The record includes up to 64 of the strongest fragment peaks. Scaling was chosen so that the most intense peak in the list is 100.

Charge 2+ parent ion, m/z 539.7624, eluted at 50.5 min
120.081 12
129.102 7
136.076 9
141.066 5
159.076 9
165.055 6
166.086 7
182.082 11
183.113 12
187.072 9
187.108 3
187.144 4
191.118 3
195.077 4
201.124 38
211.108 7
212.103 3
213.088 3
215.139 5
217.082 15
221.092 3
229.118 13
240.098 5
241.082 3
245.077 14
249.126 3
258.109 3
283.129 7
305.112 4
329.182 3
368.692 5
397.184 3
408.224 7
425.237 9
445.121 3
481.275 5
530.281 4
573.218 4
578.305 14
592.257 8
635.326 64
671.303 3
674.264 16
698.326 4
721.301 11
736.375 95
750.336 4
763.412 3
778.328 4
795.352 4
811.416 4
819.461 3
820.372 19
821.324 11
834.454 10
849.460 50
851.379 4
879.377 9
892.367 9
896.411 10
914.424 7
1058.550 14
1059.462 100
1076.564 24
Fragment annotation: 166.086 is y1 | 408.224 is y3 | 763.412 is y6 | 834.454 is y7 | 245.077 is b2 | 671.303 is b6 | 896.411 is b8-NH3 | 217.082 is a2 | 120.081 is F immonium
Candidate: DEAQNIKNF (0.90)
Precursor error: +1.1 ppm
Bond coverage: 4 of 8
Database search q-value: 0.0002
Source protein: Helicase SRCAP (SRCAP, Q6ZRS2)
Species: Homo sapiens
Likely interfering peptide: EVITGGQRAF, charge 2, m/z 539.29; its peaks: 229.118 is b2 | 578.305 is y5 | 635.326 is y6 | 736.375 is y7 | 849.460 is y8

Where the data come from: The biological source of the sample is Homo sapiens. Experimental condition: material: primary tumor tissue (large intestine); clinical group: colorectal adenocarcinoma; extract: HLA class I peptides (W6/32 immunoprecipitation). Protease: none. Mass spectrometer used: Orbitrap Ascend.